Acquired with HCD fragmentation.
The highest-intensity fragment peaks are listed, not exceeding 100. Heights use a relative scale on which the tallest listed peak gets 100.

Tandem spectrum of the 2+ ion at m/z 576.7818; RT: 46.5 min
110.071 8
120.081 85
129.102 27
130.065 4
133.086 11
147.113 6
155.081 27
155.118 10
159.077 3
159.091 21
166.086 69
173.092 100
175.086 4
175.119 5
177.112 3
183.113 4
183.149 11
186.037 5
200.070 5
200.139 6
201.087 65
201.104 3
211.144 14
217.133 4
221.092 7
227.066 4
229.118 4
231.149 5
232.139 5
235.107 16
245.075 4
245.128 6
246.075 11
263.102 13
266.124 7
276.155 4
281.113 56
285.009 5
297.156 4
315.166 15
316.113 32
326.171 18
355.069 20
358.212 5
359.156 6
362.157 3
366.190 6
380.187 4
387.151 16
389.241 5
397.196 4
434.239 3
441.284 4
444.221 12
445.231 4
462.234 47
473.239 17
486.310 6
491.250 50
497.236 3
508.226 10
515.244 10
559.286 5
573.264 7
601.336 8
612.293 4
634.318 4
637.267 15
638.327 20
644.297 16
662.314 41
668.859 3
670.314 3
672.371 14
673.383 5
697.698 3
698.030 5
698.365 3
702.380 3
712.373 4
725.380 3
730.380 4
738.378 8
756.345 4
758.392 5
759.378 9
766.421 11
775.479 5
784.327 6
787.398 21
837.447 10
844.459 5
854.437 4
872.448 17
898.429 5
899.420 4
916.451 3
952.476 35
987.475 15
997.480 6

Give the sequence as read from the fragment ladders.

For precursor m/z 576.7818 and charge 2+: neutral mass 1151.549 Da.

The y series is read from the C-terminus and starts from water plus a proton (19.018):
y1 166.086: +147.068 = F
y2 281.113: +115.027 = D
y4 491.250: +210.137 = possibly L/I + P (order not shown)
y 837.447: +346.197 = an unassigned stretch
y 952.476: +115.029 = D
Step from the final y ion to the whole peptide (MH+): 200.08 = possibly A + E (order not shown)

From the N-terminus, the b series, with one proton (1.007) as its origin:
b2 201.087: +200.080 = possibly A + E (order not shown)
b3 316.113: +115.026 = D
b4 387.151: +71.038 = A
b5 515.244: +128.093 = K
b6 662.314: +147.070 = F
b8 872.448: +210.134 = possibly L/I + P (order not shown)
b9 987.475: +115.027 = D
(MH+ - H2O) less the final b ion: 147.07 = F

That gives <200.080>DAKF<210.134>DF; these steps do not settle the rest.

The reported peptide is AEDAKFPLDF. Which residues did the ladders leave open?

AE accounts for the 200.080 gap (calc. 200.080).
PL accounts for the 210.134 gap (calc. 210.137).
The peptide's calculated mass is 1151.550 Da.

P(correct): 0.99
Ions assigned:
  166.086 y1
  281.113 y2
  491.250 y4
  837.447 y7
  952.476 y8
  201.087 b2
  316.113 b3
  387.151 b4
  515.244 b5
  662.314 b6
  380.187 b7(2+)
  872.448 b8
  987.475 b9
  263.102 y2-H2O
  473.239 y4-H2O
  497.236 b5-H2O
  644.297 b6-H2O
  854.437 b8-H2O
  173.092 a2
  359.156 a4
  634.318 a6
  844.459 a8
  183.149 internal PL-CO
  200.139 internal AK
  211.144 internal PL
  217.133 internal FP-CO
  227.066 internal ED-H2O
  229.118 internal LD
  245.075 internal ED
  245.128 internal FP
  315.166 internal DAK
  326.171 internal PLD
  358.212 internal FPL
  462.234 internal DAKF
  486.310 internal KFPL
  120.081 imm F